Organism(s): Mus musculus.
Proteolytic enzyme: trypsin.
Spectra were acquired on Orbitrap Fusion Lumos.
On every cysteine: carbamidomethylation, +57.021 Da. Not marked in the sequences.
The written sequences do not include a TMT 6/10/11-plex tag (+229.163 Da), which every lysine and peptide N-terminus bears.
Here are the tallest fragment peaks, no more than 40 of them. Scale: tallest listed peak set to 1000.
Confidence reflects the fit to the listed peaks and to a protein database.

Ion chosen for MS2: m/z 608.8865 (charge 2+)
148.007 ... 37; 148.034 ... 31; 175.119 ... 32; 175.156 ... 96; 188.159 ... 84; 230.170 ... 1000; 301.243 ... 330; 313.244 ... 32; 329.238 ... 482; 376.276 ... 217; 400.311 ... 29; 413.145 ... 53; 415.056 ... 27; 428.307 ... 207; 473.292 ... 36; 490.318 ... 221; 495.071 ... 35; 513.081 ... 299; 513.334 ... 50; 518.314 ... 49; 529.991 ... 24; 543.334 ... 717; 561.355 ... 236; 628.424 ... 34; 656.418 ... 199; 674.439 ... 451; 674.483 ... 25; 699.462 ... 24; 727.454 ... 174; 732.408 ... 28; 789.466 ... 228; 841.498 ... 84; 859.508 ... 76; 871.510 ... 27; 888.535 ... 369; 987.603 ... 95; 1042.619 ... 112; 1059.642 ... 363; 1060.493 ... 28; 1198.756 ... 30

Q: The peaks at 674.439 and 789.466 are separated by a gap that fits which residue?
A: The residue matching the gap of 115.027 is aspartate (D), residue mass 115.027.

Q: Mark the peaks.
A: [(230.17, "cleaved tag"), (543.33, "b3"), (329.24, "b1"), (674.44, "y4"), (888.54, "y6"), (301.24, "a1"), (561.36, "y3"), (789.47, "y5"), (490.32, "y2"), (376.28, "y1"), (428.31, "b2"), (656.42, "b4"), (727.45, "b5"), (841.50, "b6"), (473.29, "y2-NH3"), (628.42, "a4"), (400.31, "a2"), (871.51, "y6-NH3"), (699.46, "a5")]

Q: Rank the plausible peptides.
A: VVDLANK
ID confidence: very high
Other contenders: none

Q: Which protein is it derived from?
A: Epithelial splicing regulatory protein 1 (Esrp1, Q3US41), residues 37 to 43.

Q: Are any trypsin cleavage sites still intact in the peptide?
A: None.